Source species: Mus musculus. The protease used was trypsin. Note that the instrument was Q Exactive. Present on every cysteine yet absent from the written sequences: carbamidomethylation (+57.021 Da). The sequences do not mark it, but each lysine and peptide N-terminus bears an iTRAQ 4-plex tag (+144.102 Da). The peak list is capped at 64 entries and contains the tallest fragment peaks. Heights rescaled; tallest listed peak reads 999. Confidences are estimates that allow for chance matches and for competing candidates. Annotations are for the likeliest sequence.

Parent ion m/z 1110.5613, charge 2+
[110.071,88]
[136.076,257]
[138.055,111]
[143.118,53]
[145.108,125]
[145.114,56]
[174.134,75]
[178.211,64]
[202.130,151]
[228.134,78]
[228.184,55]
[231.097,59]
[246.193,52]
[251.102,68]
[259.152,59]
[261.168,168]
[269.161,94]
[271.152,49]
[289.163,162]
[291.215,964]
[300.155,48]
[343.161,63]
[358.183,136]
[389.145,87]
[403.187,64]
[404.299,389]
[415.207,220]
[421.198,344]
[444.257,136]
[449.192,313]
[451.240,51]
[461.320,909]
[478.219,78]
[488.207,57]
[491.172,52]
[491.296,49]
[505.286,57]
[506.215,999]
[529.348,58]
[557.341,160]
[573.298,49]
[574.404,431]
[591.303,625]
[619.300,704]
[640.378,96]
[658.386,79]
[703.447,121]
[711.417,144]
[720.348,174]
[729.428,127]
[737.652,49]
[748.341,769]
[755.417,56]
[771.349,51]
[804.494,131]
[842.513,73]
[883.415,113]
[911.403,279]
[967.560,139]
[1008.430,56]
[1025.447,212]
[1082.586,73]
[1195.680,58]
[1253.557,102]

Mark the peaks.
{"136.076": "imm Y", "145.108": "intact tag", "174.134": "a1", "202.130": "b1", "228.134": "int. NL", "231.097": "int. TE", "261.168": "a2", "271.152": "b2-H2O", "289.163": "b2", "291.215": "y1", "300.155": "int. GLE", "343.161": "int. NLD", "404.299": "y2", "421.198": "a3", "449.192": "b3", "461.320": "y3", "478.219": "a4", "488.207": "b4-H2O", "506.215": "b4", "574.404": "y4", "591.303": "a5", "619.300": "b5", "703.447": "y5", "720.348": "a6", "748.341": "b6", "804.494": "y6", "883.415": "a7", "911.403": "b7", "967.560": "y7", "1008.430": "b8-NH3", "1025.447": "b8", "1082.586": "y8", "1253.557": "b10"}

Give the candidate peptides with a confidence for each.
GSCGLEYNLDYTELGLK
Confidence: confident

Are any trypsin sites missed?
None present.

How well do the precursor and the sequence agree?
The calculated m/z equals 1110.5585; accordingly, the error equals +2.6 ppm.

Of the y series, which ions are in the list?
y1, y2, y3, y4, y5, y6, y7 and y8.